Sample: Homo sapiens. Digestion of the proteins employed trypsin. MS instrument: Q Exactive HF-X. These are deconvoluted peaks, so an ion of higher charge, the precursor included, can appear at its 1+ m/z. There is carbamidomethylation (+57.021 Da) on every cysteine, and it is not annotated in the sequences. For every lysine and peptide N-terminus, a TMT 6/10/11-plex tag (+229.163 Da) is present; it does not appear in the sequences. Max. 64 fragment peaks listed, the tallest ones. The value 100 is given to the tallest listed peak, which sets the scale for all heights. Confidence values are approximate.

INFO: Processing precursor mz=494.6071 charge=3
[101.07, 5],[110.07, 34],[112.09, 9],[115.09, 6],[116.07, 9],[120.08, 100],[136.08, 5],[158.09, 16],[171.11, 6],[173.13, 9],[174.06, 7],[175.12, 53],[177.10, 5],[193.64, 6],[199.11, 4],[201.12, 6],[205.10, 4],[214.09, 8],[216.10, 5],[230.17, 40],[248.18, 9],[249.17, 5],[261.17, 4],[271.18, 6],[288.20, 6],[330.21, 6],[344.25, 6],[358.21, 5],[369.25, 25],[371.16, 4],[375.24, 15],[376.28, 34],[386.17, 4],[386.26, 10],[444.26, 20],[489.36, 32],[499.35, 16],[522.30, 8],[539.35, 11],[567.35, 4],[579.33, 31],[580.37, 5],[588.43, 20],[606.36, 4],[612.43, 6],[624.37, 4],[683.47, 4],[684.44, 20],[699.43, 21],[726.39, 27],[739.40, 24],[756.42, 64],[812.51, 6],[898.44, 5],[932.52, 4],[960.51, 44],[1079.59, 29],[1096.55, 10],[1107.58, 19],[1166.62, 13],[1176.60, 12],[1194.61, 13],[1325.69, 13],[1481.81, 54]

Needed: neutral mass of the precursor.
By the relation M = (m/z − 1.00728) × 3, M is 1480.799 Da.

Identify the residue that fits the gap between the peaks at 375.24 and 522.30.
Observed 147.06, residue mass 147.07, matched to phenylalanine (F).

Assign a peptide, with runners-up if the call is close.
{"RPTGDFGFSLR": 0.99}

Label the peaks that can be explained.
R-NH3 immonium (112.09), F immonium (120.08), y1-NH3+ (158.09), internal PT-CO (171.11), internal SL-CO (173.13), y1+ (175.12), internal FG-CO (177.10), b1++ (193.64), internal PT (199.11), internal SL (201.12), internal FG (205.10), whole tag (230.17), y2-NH3+ (271.18), y2+ (288.20), y3-NH3+ (358.21), internal PTGD (371.16), y3+ (375.24), y4+ (522.30), b3-NH3+ (567.35), y5+ (579.33), b4-NH3+ (624.37), y6+ (726.39), b5-NH3+ (739.40), b5+ (756.42), y8+ (898.44), a7+ (932.52), b7+ (960.51), a8+ (1079.59), y10+ (1096.55), b8+ (1107.58), a9+ (1166.62), b9-H2O+ (1176.60), b9+ (1194.61), precursor+ (1481.81)

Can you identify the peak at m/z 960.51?
The ion b7+ gives the peak at m/z 960.51; it corresponds to the first 7 residues (RPTGDFG), charge 1+.

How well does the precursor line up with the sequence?
With a calculated m/z of 494.6069, the error comes to +0.3 ppm.

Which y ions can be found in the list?
y1, y2, y3, y4, y5, y6, y8 and y10.